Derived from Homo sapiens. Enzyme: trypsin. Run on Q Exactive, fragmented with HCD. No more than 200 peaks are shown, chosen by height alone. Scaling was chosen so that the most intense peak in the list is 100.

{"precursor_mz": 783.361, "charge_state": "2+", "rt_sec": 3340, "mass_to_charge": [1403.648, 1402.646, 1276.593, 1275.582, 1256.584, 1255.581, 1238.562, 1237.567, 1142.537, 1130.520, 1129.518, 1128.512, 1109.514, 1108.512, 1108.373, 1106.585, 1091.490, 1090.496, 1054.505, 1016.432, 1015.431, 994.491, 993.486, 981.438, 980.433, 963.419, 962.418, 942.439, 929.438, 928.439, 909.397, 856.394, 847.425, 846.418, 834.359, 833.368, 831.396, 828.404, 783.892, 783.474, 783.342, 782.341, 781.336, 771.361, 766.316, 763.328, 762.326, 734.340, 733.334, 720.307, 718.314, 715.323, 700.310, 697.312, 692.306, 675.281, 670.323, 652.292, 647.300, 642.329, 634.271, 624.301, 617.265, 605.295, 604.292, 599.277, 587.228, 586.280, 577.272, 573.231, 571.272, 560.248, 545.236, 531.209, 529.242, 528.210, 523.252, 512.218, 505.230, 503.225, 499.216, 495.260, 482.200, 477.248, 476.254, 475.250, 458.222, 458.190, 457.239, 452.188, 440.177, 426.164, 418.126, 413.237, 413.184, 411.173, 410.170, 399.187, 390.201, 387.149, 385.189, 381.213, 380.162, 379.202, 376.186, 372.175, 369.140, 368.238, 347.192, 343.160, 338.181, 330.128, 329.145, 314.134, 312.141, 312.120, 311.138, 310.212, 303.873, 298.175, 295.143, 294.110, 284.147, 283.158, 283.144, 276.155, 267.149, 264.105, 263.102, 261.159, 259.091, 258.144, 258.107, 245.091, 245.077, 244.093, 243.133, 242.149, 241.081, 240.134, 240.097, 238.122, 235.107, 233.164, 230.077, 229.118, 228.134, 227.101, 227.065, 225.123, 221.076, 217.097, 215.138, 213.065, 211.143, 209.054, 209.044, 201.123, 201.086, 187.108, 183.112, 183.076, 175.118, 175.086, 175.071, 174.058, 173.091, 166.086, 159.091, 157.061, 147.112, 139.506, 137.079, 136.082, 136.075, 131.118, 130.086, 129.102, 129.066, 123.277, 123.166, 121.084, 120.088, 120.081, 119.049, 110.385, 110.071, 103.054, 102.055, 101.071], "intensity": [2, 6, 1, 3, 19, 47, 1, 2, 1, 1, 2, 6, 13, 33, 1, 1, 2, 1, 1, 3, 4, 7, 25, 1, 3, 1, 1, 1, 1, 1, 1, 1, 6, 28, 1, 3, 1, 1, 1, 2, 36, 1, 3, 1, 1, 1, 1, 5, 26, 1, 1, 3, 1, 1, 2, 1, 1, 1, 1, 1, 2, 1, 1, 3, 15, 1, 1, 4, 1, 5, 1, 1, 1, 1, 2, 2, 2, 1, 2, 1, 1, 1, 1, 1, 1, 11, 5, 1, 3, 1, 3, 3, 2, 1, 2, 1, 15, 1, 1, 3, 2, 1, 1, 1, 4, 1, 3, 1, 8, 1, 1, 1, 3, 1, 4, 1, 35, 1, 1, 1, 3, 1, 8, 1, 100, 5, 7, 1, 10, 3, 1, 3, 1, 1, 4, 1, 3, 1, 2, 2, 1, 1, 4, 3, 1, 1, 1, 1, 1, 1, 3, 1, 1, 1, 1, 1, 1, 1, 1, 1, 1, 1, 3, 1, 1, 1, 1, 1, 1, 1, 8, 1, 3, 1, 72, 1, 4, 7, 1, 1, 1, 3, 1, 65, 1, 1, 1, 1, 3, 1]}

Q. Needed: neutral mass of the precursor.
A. 1564.707 Da, which is the difference m/z − 1.00728 multiplied by 2.

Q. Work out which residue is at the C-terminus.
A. It is lysine (K).

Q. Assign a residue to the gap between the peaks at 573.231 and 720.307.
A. The gap amounts to 147.076; the matching residue is phenylalanine (F) at residue mass 147.068.

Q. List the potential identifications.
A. YFFDFLEEQAEK
Match probability: 99%
Next best: none found

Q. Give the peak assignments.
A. 101.071: Imm-Q | 102.055: Imm-E | 120.081: Imm-F | 121.084: Imm-F M+1 | 129.102: y1-18 | 130.086: y1-17 | 136.075: Imm-Y | 137.079: Imm-Y M+1 | 147.112: y1 | 173.091: AE-28 internal | 183.076: AE-18 internal | 201.086: AE internal | 215.138: LE-28 internal | 225.123: LE-18 internal | 233.164: FL-28 internal | 235.107: FD-28 internal | 240.097: EQ-18 internal | 241.081: EE-18 internal | 243.133: LE internal | 258.107: EQ internal | 258.144: y2-18 | 259.091: EE internal | 261.159: FL internal | 263.102: FD internal | 264.105: FD internal M+1 | 267.149: FF-28 internal | 276.155: y2 | 283.144: a2 | 284.147: a2 M+1 | 295.143: FF internal | 311.138: b2 | 312.141: b2 M+1 | 329.145: EQA internal | 347.192: y3 | 369.140: EEQ-18 internal | 372.175: LEE internal | 376.186: DFL internal | 387.149: EEQ internal | 390.201: FLE internal | 410.170: FFD internal | 411.173: FFD internal M+1 | 457.239: y4-18 | 458.190: EEQA internal | 458.222: y4-17 | 475.250: y4 | 476.254: y4 M+1 | 505.230: DFLE internal | 523.252: FDFL internal | 545.236: a4 | 573.231: b4 | 586.280: y5-18 | 604.292: y5 | 605.295: y5 M+1 | 692.306: a5 | 715.323: y6-18 | 720.307: b5 | 733.334: y6 | 734.340: y6 M+1 | 828.404: y7-18 | 846.418: y7 | 847.425: y7 M+1 | 962.418: b7 | 963.419: b7 M+1 | 993.486: y8 | 994.491: y8 M+1 | 1090.496: y9-18 | 1108.512: y9 | 1109.514: y9 M+1 | 1237.567: y10-18 | 1238.562: y10-18 M+1 | 1255.581: y10 | 1256.584: y10 M+1 | 1402.646: y11 | 1403.648: y11 M+1

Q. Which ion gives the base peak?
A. Assignment for m/z 283.144: a2, i.e. the first 2 residues (YF), charge 1+, minus CO.

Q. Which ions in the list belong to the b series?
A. b2, b4, b5 and b7.

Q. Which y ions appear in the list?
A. y1, y2, y3, y4, y5, y6, y7, y8, y9, y10 and y11.